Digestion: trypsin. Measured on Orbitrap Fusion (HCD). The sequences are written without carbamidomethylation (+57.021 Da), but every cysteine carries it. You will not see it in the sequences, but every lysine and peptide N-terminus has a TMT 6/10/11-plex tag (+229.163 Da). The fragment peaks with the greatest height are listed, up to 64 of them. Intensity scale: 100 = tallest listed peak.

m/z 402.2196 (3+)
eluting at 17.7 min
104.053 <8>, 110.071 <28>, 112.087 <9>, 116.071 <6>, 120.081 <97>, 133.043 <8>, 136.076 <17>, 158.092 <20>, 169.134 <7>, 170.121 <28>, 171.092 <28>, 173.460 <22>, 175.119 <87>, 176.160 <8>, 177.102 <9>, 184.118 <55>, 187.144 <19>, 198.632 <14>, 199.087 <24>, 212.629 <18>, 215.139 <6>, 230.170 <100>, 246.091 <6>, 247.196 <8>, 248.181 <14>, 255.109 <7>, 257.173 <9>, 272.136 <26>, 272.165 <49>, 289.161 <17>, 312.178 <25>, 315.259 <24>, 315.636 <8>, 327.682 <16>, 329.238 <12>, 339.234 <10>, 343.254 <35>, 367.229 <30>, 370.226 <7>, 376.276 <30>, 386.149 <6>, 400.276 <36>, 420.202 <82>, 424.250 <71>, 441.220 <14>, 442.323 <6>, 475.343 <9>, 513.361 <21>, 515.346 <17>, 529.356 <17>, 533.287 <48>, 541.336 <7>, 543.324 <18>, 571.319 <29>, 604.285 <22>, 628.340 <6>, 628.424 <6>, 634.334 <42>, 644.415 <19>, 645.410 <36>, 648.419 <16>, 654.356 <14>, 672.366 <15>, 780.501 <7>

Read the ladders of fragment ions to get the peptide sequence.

Precursor: m/z 402.2196; charge: 3+; neutral mass: 1203.637 Da.

y-ion series, C-terminus onward, starting at 19.018 (water plus a proton):
y1 175.119: +156.101 = R
y2 289.161: +114.042 = N
y3 420.202: +131.041 = M
y4 533.287: +113.085 = L/I
y5 634.334: +101.047 = T
MH+ - last y ion: 570.31 = residues not identified by this step

With a proton (1.007) as the starting point, the b ladder from the N-terminus reads:
b1 367.229: +366.222 = H with the terminal +229.16
b2 424.250: +57.021 = G
b3 571.319: +147.069 = F
b4 672.366: +101.047 = T

HGFTIMNR matches; calculated mass 1203.639 Da. The mass differences alone cannot distinguish L from I.

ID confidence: secure
Explained peaks: 104.053 (Imm-M), 110.071 (Imm-H), 112.087 (Imm-R-NH3), 120.081 (Imm-F), 158.092 (y1-NH3), 175.119 (y1), 184.118 (b1^2+), 187.144 (int TI-CO), 212.629 (b2^2+), 215.139 (int TI), 230.170 (tag ion), 246.091 (int MN), 272.136 (y2-NH3), 289.161 (y2), 327.682 (b4-H2O^2+), 339.234 (a1), 367.229 (b1), 420.202 (y3), 424.250 (b2), 533.287 (y4), 543.324 (a3), 571.319 (b3), 634.334 (y5), 654.356 (b4-H2O), 672.366 (b4)